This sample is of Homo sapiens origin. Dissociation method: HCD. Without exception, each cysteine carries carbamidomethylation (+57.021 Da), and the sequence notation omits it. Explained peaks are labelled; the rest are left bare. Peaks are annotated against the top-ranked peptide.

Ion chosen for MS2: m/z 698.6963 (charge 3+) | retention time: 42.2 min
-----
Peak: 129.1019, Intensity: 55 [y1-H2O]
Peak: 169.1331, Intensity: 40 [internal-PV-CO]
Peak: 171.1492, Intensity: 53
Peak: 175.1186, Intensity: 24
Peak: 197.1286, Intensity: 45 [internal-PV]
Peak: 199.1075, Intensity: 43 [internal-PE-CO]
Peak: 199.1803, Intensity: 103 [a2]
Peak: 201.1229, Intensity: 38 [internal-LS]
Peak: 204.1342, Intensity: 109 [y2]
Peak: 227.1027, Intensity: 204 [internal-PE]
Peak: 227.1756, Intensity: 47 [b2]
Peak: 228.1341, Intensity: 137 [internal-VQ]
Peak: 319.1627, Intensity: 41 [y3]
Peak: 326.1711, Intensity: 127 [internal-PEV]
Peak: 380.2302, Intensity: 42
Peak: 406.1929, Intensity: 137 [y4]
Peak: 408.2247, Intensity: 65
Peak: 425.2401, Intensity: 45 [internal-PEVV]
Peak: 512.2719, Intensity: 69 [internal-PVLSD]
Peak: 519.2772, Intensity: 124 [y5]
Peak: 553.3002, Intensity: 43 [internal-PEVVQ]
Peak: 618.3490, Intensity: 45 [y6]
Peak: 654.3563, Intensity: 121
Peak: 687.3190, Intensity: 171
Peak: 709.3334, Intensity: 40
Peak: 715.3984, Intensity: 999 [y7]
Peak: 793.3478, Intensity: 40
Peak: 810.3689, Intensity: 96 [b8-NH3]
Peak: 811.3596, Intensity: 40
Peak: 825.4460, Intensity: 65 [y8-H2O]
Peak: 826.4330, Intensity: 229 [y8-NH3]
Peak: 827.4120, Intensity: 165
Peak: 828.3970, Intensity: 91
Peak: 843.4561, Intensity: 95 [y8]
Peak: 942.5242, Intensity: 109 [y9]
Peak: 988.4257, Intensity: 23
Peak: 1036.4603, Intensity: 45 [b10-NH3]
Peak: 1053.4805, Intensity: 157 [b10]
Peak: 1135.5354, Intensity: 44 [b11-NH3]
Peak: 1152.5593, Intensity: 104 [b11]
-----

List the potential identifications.
LLDANDNAPEVVQPVLSDGK
Assignment confidence: firm

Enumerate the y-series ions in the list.
y2, y3, y4, y5, y6, y7, y8 and y9.

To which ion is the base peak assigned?
m/z 715.3984: y7, the last 7 residues (PVLSDGK), charge 1+.